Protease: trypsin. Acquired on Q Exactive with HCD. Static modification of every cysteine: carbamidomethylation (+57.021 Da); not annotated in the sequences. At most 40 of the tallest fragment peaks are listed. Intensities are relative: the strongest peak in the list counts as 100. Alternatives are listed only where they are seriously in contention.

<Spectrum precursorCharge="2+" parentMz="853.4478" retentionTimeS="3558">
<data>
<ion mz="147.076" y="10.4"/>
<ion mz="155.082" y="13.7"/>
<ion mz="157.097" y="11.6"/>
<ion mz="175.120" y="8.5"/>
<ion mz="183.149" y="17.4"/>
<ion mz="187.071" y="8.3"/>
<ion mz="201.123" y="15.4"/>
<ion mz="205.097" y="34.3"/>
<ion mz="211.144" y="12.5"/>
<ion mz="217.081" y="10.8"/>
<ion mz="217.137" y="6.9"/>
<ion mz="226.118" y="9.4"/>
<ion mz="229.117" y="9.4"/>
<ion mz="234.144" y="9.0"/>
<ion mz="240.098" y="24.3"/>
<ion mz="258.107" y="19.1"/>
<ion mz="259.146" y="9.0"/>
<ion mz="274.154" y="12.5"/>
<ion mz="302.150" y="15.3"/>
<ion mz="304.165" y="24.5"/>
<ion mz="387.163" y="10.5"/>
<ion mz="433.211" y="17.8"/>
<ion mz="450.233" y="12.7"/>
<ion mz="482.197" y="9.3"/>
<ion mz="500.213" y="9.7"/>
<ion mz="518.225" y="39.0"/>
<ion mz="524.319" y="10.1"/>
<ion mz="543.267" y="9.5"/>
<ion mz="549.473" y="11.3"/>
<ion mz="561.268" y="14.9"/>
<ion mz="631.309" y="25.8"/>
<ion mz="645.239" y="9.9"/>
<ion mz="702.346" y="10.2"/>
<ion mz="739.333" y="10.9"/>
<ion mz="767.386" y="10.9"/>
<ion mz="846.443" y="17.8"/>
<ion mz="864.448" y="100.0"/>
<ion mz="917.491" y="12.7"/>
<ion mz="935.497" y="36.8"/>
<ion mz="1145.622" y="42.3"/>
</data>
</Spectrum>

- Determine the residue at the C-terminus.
  Lysine, K.

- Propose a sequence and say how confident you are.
  1) FGVEQPIAPGFSEISK [probable, 90%]

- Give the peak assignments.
  y2 (234.14), y7 (767.39), y8 (864.45), y9 (935.50), y11 (1145.62), b2 (205.10), b3 (304.17), b4 (433.21), b5 (561.27), y8-H2O (846.44), b5-H2O (543.27), internal PG (155.08), internal GV (157.10), internal PI-CO (183.15), internal IS (201.12), internal PI (211.14), internal SE (217.08), internal QP (226.12), internal VE (229.12), internal EQ-H2O (240.10), internal EQ (258.11), internal PGF (302.15), internal PGFSE (518.23), internal PGFSEI (631.31)

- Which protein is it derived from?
  60S ribosomal protein L13 (MMYC01_210216, A0A175VQB2), residues 154 to 169.